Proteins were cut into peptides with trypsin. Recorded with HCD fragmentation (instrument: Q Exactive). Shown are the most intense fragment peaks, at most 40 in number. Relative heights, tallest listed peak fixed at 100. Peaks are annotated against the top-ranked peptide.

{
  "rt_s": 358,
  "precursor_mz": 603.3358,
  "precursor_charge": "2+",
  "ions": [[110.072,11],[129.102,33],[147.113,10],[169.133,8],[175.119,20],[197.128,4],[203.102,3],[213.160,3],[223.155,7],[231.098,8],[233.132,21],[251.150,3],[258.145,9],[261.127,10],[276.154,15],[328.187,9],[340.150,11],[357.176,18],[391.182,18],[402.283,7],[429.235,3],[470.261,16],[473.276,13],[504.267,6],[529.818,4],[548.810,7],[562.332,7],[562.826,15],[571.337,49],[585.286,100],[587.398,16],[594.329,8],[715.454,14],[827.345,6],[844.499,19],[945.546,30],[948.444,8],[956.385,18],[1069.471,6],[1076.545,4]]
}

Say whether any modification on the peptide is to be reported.
Yes. Modification list: oxidation on M1.

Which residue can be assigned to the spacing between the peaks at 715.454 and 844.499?
Gap: 129.045 | Match: glutamate (E) | Residue mass: 129.043

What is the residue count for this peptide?
10 residues in total.

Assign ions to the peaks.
[(175.119, "y(1) +R"), (402.283, "y(3) +KV"), (587.398, "y(5) +GK"), (715.454, "y(6) +Q"), (844.499, "y(7) +E"), (945.546, "y(8) +T"), (473.276, "y(8)^2"), (529.818, "y(9)^2 +L"), (261.127, "b(2) +M[+15.9949]L"), (197.128, "b(2)-64"), (233.132, "a(2)"), (571.337, "p-64^2"), (594.329, "p-18^2")]

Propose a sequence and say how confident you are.
M[+15.9949]LTEQGKKVR (very high, 99%)

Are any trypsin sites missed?
Uncut after K7 and K8; total 2.

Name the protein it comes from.
NAD(P) transhydrogenase, mitochondrial (NNT, Q13423), residues 950 to 959.

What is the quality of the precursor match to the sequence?
Error -2.3 ppm vs. calculated m/z 603.3372.